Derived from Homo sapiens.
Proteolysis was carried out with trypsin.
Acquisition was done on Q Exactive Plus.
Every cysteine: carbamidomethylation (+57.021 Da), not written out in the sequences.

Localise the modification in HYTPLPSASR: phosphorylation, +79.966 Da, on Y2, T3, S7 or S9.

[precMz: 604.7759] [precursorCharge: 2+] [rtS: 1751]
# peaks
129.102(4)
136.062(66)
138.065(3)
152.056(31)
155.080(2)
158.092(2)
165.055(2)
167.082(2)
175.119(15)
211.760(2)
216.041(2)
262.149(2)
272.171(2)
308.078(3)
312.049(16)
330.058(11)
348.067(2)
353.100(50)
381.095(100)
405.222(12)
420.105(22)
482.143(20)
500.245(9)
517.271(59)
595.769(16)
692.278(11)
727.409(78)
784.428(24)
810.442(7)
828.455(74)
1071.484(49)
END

Localization to Y2 is in line with b2+ at 381.095 and y8+ at 828.455; localization to T3 is not. Y2, not S7, is consistent with b2+ at 381.095, y7+ at 727.409 and y8+ at 828.455. It is Y2, and not S9, that fits b2+ at 381.095, y7+ at 727.409 and y8+ at 828.455. The modified residue is Y2: HY(+79.97)TPLPSASR.

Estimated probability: 99%
Annotation: b2+ at 381.095; y7+ at 727.409; y8+ at 828.455; y5+ at 517.271; a2+ at 353.100; y9+ at 1071.484; b3+ at 482.143; precursor-H2O++ at 595.769; y1+ at 175.119; b5+ at 692.278; y5-NH3+ at 500.245; y8-H2O+ at 810.442; y2+ at 262.149; Y(ph) immonium at 216.041; y1-NH3+ at 158.092